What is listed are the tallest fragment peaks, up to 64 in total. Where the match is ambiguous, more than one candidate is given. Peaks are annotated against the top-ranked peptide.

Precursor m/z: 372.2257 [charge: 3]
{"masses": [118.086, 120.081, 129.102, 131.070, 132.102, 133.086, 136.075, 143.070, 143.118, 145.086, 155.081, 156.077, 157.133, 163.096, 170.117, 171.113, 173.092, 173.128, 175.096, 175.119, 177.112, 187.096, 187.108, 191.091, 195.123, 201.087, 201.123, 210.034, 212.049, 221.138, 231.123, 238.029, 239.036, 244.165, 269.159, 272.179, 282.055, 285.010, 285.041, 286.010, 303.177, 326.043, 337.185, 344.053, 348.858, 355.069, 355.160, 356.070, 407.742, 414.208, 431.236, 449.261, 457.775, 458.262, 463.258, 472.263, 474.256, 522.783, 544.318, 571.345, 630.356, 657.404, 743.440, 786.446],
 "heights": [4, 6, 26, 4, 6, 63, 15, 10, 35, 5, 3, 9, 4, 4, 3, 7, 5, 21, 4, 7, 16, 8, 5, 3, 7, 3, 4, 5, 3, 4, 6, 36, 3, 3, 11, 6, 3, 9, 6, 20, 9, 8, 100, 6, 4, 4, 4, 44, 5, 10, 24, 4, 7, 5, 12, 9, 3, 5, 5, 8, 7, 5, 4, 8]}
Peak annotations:
ion	m/z
y1	175.119
y2	303.177
y3	431.236
y4	544.318
y5	657.404
y6	786.446
y7(2+)	457.775
b2	201.123
b4	458.262
b5	571.345
y3-NH3	414.208
y7-NH3(2+)	449.261
a2	173.128
Interpretation: TVKELLQQR
Estimated confidence: 99%
Not ruled out: nothing close
Modified residues: none | Molecular formula: C48H87N15O15 | Share of listed intensity explained: 17% | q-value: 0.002 | Protein match: POU class 2 homeobox associating factor 3 (POU2AF3, A8K830) | Residues whose order the peaks leave open: T1-V2

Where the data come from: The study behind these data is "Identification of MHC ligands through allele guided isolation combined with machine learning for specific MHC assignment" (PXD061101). The material is from Homo sapiens. The study tests how the acetonitrile concentration used to elute MHC class I ligands from C18 cartridges changes which ligands are recovered, including modified peptides and allele-specific ligands. Immunoprecipitated MHC eluates from one cell line lysate were split and eluted with 5%, 20%, 35%, 50% acetonitrile or a sequential mix. The data also support a new MHC class I ligand prediction algorithm. Sample conditions: strain: LP-1; material: cell line MHC class I immunopeptides; extract: 20% acetonitrile C18 elution. The peptides under study were measured in the absence of a protease digestion step. The peptide ions were fragmented by HCD; the mass spectrometer was Q Exactive.